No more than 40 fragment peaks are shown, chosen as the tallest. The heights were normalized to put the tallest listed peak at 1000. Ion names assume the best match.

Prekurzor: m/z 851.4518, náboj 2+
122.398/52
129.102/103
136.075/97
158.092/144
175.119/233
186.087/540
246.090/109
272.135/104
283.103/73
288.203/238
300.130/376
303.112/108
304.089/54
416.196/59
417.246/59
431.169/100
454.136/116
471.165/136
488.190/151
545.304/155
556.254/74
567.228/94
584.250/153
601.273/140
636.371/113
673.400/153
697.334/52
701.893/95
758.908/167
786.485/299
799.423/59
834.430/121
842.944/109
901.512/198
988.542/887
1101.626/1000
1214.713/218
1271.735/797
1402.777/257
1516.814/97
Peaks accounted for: 175.12 (y1+ +R) | 288.20 (y2+ +L) | 417.25 (y3+ +E) | 545.30 (y4+ +Q) | 673.40 (y5+ +K) | 786.49 (y6+ +I) | 901.51 (y7+ +D) | 988.54 (y8+ +S) | 1101.63 (y9+ +I) | 1214.71 (y10+ +L) | 1271.74 (y11+ +G) | 636.37 (y11++) | 1402.78 (y12+ +M) | 701.89 (y12++) | 1516.81 (y13+ +N) | 758.91 (y13++) | 186.09 (b2+ +NA) | 300.13 (b3+ +N) | 431.17 (b4+ +M) | 488.19 (b5+ +G) | 601.27 (b6+ +L) | 283.10 (b3-NH3+) | 471.17 (b5-NH3+) | 584.25 (b6-NH3+) | 697.33 (b7-NH3+) | 158.09 (a2+) | 272.14 (a3+) | 842.94 (precursor-NH3++) | 246.09 (internal NM) | 303.11 (internal NMG) | 416.20 (internal NMGL)
Candidate peptides: {"NANMGLISDIKQELR": 0.50, "NANMGIISDIKQELR": 0.50}
The I/L forms fit the peaks equally well.
Observed mass: 1700.889 Da

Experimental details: Sample origin: Maribacter sp. MAR_2009_72. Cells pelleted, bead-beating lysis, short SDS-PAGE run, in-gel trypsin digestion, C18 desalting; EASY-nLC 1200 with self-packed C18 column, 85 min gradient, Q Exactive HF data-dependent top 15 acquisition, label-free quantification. Experimental condition: strain: MAR_2009_72 (DSM 29384); material: cells; medium: HaHa_100V with 0.3 g/L casamino acids; treatment: galactose; dose: 2 g/L; time: harvest at OD600 0.25. Digestion was done with trypsin. Recorded with HCD fragmentation (instrument: Q Exactive HF).